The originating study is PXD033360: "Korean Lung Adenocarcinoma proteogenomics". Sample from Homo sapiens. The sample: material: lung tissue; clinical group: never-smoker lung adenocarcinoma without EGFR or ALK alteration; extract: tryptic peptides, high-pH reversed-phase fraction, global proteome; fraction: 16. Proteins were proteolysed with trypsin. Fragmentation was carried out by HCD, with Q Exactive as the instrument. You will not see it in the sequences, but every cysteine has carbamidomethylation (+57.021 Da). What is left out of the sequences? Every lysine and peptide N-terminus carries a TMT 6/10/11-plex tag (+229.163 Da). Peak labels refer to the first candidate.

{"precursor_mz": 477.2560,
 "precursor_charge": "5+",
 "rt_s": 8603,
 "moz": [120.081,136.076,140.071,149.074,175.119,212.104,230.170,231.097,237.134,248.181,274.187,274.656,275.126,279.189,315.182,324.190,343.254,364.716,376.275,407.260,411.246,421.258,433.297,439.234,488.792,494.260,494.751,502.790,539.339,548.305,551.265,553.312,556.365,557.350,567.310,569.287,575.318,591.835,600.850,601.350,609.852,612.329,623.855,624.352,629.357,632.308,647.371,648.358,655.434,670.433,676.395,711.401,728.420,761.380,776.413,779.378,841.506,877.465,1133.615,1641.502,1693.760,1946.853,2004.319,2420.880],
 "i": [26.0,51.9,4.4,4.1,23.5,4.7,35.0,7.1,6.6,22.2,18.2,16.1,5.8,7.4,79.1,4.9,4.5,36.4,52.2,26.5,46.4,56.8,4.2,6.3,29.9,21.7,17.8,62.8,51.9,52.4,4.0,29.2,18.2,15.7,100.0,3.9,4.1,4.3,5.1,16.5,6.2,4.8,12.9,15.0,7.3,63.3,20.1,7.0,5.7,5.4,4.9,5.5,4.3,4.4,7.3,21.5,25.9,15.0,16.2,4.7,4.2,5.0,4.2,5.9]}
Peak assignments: 567.310 b7^2 | 315.182 b3^2 | 502.790 b6^2 | 421.258 b5^2 | 548.305 y4 | 136.076 imm Y | 411.246 y3 | 364.716 b4^2 | 230.170 tag ion | 841.506 b5 | 175.119 y1 | 494.260 y8-18^2 | 647.371 y5 | 274.187 y2 | 494.751 y8-17^2 | 1133.615 b7 | 274.656 y4^2 | 877.465 y7 | 624.352 b8^2 13C | 623.855 b8^2 | 776.413 y6 | 629.357 b3 | 231.097 int TE | 237.134 int VH | 439.234 y7^2 | 275.126 int HH | 711.401 b4-17 | 324.190 y5^2 | 612.329 b3-17 | 728.420 b4
Candidate: RQDVLYELMQTEVHHVR (prob. 99%)
Mods: only the fixed ones
Mass error: -1.7 ppm
Intensity explained: 62%
Backbone bonds with an ion: 13 of 16
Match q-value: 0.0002
Protein match: Rho guanine nucleotide exchange factor 18 (ARHGEF18, Q6ZSZ5)
Measured neutral mass: 2381.244 Da